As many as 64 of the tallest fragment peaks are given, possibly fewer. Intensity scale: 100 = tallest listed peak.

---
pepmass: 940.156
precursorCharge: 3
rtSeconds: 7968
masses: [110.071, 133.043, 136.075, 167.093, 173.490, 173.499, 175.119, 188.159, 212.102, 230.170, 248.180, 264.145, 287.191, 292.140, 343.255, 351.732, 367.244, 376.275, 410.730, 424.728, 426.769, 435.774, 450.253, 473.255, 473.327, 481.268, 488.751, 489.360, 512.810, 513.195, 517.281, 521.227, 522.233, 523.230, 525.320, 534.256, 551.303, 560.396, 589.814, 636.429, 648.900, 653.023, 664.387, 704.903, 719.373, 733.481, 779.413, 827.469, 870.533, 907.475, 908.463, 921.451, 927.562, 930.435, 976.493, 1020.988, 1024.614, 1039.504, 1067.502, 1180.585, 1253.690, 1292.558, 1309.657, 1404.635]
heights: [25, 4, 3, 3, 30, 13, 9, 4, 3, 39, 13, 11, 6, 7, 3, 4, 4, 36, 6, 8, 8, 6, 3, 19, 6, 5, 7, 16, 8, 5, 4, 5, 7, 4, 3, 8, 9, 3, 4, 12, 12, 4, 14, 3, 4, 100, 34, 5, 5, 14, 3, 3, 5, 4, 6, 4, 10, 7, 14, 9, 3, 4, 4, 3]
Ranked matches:
- [+229.1629]-GYTLDQC[+57.0215]IQTGVDNPGHPFIK[+229.1629] (firm, 99%)
Mods: a TMT 6/10/11-plex tag on the N-terminus, carbamidomethylation on C7 and a TMT 6/10/11-plex tag on K21
Share of listed intensity explained: 61%
Cleavages seen: 16 of 20
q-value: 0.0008
Annotation: immonium H 110.07; immonium C(cam) 133.04; immonium Y 136.08; NP internal 212.10; whole tag 230.17; b1 287.19; PGH internal 292.14; y4(2+) 367.24; y1 376.28; y5(2+) 435.77; b2 450.25; y2 489.36; y7(2+) 512.81; b3 551.30; y3 636.43; b4 664.39; y4 733.48; b5 779.41; y5 870.53; b6 907.48; y6 927.56; y7 1024.61; a7 1039.50; b7 1067.50; b8 1180.59; y9 1253.69

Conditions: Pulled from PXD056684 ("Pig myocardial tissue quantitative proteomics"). Sampled organism(s): Sus scrofa domesticus. The protein sample was treated with trypsin for digestion. For these measurements the instrument was Orbitrap Fusion and fragmentation was done by HCD.